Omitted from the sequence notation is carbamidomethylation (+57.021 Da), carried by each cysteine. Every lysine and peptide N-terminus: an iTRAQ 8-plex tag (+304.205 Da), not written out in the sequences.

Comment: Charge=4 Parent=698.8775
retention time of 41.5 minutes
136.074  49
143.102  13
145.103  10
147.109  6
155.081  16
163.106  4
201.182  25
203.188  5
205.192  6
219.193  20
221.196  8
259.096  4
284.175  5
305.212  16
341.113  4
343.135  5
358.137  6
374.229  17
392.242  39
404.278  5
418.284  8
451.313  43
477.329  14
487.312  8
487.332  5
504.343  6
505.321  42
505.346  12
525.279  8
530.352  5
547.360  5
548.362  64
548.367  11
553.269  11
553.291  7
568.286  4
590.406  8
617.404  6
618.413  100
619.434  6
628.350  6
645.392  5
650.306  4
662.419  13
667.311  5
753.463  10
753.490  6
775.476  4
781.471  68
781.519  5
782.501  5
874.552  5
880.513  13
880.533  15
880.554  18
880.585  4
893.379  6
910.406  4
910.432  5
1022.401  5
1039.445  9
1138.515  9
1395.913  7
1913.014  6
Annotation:
y1 +K: 451.313
y2 +P: 548.367
y3 +N: 662.419
y5 +VI: 874.552
y15: 1913.014
b1 +S: 392.242
b2 +I: 505.321
b3 +L: 618.413
b4 +Y: 781.471
b5 +V: 880.554
y3-NH3: 645.392
b2-H2O: 487.312
a2: 477.329
a3: 590.406
internal-PG: 155.081
internal-NNE: 358.137
Y immonium: 136.074
tag ion: 305.212
Hits: {"SILYVPGMGPLNNEEVINPK": 0.90}
Modifications: only the fixed ones
Molecular formula: C112[13C]14H206N30[15N]2O36S
Theoretical neutral mass: 2791.5404 Da
Precursor mass error: -21.3 ppm
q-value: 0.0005
Residues the ladder does not order: P6-E15, V16-I17

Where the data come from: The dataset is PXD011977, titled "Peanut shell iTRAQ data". The sample was taken from Arachis hypogaea. Proteomic identification and quantitation of peanut shells under different treatment conditions. Samples were iTRAQ-labelled, pooled into two multiplexed sets, and each set was separated into high-pH reversed-phase fractions analysed by LC-MS/MS. Recorded for this sample: run type: fraction series; material: shell; extract: high-pH reversed-phase peptide fraction; itraq channels: mixed treatment conditions. Digested with trypsin. Mass spectrometer: TripleTOF 5600.